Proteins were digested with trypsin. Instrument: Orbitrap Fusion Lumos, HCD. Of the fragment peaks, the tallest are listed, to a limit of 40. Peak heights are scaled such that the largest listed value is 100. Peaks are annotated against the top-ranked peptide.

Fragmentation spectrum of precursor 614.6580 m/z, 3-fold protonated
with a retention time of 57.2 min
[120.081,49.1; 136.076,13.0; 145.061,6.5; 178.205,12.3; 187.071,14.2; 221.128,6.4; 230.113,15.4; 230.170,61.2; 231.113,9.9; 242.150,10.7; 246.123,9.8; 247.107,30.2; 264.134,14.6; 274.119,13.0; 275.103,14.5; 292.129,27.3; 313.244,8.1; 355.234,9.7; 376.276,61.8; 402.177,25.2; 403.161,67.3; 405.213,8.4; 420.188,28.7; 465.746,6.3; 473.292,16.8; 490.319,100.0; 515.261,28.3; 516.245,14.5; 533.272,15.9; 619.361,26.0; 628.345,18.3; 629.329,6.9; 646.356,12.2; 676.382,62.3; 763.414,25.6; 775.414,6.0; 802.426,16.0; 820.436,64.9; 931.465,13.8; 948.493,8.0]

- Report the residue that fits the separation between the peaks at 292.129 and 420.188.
  A gap of 128.059 fits glutamine (Q), residue mass 128.059.

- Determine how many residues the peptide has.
  Number of residues: 14.

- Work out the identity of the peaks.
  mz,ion
376.276,y1
490.319,y2
619.361,y3
676.382,y4
763.414,y5
820.436,y6
948.493,y7
292.129,b2
420.188,b3
533.272,b4
646.356,b5
473.292,y2-NH3
802.426,y6-H2O
931.465,y7-NH3
465.746,y7-H2O^2
274.119,b2-H2O
275.103,b2-NH3
402.177,b3-H2O
403.161,b3-NH3
515.261,b4-H2O
516.245,b4-NH3
628.345,b5-H2O
629.329,b5-NH3
775.414,b6-H2O
264.134,a2
145.061,int GS
187.071,int GE
230.113,int TQ
242.150,int QL
355.234,int QLL
405.213,int YQL
120.081,imm F
136.076,imm Y
230.170,tag ion

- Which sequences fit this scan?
  QYQLLFTQGSGENK[TMT6plex], probability 99%

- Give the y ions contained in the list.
  y1, y2, y3, y4, y5, y6 and y7.

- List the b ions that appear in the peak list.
  b2, b3, b4 and b5.

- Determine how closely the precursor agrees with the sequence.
  Calculation gives m/z 614.6580, hence an error of 0.0 ppm.